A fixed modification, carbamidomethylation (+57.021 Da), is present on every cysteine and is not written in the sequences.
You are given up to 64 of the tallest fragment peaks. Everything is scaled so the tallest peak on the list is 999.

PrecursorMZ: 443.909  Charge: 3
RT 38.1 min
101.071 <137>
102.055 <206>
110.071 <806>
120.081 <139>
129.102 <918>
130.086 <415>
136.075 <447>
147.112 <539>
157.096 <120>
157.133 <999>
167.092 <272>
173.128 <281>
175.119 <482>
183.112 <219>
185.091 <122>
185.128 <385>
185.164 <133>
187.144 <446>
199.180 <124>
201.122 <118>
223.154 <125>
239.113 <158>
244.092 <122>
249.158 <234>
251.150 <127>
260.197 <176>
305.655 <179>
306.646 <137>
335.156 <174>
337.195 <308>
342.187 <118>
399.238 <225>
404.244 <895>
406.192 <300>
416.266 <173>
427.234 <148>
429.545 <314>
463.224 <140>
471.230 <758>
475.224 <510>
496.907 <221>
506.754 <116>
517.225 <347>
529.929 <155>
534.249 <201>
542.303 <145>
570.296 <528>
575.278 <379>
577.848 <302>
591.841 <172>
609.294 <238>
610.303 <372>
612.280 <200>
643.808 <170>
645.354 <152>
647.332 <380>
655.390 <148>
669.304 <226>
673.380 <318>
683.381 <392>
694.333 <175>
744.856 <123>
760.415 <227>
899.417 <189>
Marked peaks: 101.071 imm Q, 102.055 imm E, 129.102 y1-H2O, 130.086 y1-NH3, 147.112 y1, 342.187 b3, 406.192 y4, 471.230 b4, 517.225 y5-NH3, 534.249 y5, 542.303 a5, 570.296 b5, 647.332 y6, 655.390 a6, 683.381 b6, 760.415 y7
Top hit: RGQEVLLQGSDK
Estimated confidence: very high
Other contenders: none
Mods: none
Monoisotopic mass: 1328.7048 Da
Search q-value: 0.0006

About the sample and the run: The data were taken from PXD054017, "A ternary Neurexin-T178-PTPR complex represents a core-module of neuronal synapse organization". The study's record names Mus musculus and Rattus norvegicus. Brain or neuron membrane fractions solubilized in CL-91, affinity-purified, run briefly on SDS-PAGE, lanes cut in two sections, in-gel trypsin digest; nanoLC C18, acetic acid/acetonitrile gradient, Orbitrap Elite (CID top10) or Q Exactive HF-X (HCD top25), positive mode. The sample: material: brain membrane fraction; treatment: none (input membranes); method: Q Exactive HF-X, HCD top25. Protein cleavage by trypsin. Fragmentation was done with HCD.